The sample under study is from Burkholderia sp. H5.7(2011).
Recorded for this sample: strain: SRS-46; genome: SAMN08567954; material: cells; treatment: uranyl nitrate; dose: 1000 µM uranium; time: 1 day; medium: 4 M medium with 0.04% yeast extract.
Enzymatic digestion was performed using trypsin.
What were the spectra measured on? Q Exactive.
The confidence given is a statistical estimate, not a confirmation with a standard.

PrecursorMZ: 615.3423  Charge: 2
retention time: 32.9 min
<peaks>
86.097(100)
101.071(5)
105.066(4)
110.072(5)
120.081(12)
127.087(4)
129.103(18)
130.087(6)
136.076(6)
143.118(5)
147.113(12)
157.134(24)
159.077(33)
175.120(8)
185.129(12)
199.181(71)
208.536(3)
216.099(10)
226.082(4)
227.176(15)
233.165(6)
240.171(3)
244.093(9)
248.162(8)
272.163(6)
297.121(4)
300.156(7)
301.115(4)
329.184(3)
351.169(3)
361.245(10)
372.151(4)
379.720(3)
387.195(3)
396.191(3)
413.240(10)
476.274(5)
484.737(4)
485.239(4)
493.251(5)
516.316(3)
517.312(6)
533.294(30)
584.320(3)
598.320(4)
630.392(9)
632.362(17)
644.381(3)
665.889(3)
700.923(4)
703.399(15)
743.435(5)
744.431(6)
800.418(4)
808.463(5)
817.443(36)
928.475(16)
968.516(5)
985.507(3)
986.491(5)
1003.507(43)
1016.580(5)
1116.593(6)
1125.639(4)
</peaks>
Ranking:
  IIE[Carbamidomethyl]NAVGDLTK - 90%
Modified residues: carbamidomethylation on E3; Chemical formula: C53H92N14O19; Mass error: +3.0 ppm; Intensity explained: 63%; Bond coverage: 10 of 10
Ions assigned:
86.097,immonium L/I
129.103,y1-H2O
130.087,y1-NH3
147.113,y1
199.181,a2
227.176,b2
248.162,y2
272.163,internal IE[Carbamidomethyl]-CO
300.156,internal IE[Carbamidomethyl]
301.115,internal E[Carbamidomethyl]N
361.245,y3
372.151,internal E[Carbamidomethyl]NA
413.240,b3
476.274,y4
485.239,internal IE[Carbamidomethyl]NA
493.251,y9-H2O²⁺
533.294,y5
598.320,b5
632.362,y6
703.399,y7
800.418,y8-NH3
817.443,y8
1003.507,y9
1116.593,y10